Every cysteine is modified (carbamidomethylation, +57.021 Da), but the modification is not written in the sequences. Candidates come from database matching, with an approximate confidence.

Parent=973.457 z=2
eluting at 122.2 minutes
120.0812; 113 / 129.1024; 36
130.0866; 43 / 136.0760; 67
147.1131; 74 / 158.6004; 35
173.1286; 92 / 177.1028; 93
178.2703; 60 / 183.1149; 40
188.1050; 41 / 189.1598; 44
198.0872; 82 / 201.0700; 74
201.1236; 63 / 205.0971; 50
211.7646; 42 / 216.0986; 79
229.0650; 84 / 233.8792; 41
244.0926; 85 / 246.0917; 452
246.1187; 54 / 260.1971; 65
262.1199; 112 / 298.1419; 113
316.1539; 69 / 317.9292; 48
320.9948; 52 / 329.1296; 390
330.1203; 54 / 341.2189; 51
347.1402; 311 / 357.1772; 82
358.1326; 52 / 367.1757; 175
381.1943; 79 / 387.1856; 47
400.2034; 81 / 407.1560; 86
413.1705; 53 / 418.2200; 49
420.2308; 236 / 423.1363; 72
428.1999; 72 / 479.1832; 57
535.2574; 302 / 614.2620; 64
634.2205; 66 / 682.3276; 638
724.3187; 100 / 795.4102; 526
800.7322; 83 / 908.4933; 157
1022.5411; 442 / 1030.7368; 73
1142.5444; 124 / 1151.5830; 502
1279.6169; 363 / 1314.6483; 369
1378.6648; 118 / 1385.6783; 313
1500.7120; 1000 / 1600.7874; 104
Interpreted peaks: 120.0812 is imm. F; 129.1024 is y1-H2O; 130.0866 is y1-NH3; 136.0760 is imm. Y; 147.1131 is y1; 173.1286 is TV-CO internal; 183.1149 is TV-H2O internal; 188.1050 is NT-CO internal; 198.0872 is NT-H2O internal; 201.1236 is TV internal; 216.0986 is NT internal; 229.0650 is b2-NH3; 244.0926 is EN internal; 246.0917 is b2; 260.1971 is y2; 298.1419 is TVD-H2O internal; 316.1539 is TVD internal; 329.1296 is b3-H2O; 341.2189 is NLL internal; 347.1402 is b3; 357.1772 is ENL internal; 407.1560 is YEN internal; 420.2308 is y3; 423.1363 is FDC internal; 428.1999 is b4-H2O; 479.1832 is DAYE internal; 535.2574 is y4; 614.2620 is b6-H2O; 682.3276 is y5; 795.4102 is y6; 908.4933 is y7; 1022.5411 is y8; 1151.5830 is y9; 1314.6483 is y10; 1385.6783 is y11; 1500.7120 is y12
Candidates:
1. MNTVDAYENLLFDCLK, 0.99
Monoisotopic mass: 1944.8961 Da
Backbone bonds with an ion: 14 of 15
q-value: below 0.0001

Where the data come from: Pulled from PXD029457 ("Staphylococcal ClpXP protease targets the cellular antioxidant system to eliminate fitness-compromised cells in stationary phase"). Material from Staphylococcus aureus was analysed. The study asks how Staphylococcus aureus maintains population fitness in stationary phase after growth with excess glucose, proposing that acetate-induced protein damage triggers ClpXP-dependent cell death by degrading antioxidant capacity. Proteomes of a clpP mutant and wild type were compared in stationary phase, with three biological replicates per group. 100 µg protein reduced (DTT), alkylated (iodoacetamide), trypsin digested, C18 cleaned; 500 ng on 50 cm PepMap C18 nanoLC, 155 min gradient; Orbitrap Fusion Lumos DDA, HCD, MS1 120k, MS2 30k. Proteins were cut into peptides with trypsin. The experiment used Orbitrap Fusion Lumos as its mass spectrometer.